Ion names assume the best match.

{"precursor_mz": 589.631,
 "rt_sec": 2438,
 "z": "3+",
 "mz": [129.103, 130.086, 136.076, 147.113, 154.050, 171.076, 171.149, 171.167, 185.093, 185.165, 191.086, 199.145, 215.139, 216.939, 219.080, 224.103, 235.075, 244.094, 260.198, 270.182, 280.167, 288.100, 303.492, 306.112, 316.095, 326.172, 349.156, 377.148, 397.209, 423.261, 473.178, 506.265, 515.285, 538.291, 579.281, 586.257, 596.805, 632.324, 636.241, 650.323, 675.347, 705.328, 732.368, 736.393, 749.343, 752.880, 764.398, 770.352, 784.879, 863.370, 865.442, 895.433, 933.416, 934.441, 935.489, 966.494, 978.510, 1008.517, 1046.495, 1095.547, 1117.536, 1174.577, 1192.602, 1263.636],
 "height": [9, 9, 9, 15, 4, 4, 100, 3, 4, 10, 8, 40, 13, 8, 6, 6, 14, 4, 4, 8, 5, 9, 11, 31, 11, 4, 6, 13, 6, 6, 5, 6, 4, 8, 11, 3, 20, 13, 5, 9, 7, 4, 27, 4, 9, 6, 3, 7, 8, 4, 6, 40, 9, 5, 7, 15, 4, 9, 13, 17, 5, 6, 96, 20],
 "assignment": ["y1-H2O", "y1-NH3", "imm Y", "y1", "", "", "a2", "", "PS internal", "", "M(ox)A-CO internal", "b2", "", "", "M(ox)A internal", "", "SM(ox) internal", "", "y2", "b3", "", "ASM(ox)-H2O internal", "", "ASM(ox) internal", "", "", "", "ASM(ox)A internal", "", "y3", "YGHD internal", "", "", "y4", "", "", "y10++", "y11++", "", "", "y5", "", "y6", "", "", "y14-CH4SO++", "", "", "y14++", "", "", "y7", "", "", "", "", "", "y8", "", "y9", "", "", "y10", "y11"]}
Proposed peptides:
  VVASM(ox)APSIYGHDYIK: near certain, 99%
Chemical formula: C80H123N19O24S
Share of listed intensity explained: 71%
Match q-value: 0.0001
Species: Drosophila melanogaster
Observed mass: 1765.871 Da

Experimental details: Sample from Drosophila melanogaster. The study examines how synthetic foldamers that mimic double-stranded DNA affect the chromatin-bound proteome, with a focus on interference with the origin recognition complex. Drosophila cells were grown with 10 µM foldamer or without foldamer for 48 h, then separated into subcellular fractions for proteomic comparison. Digestion enzyme: trypsin. Fragmentation by HCD; spectra measured on Q Exactive HF.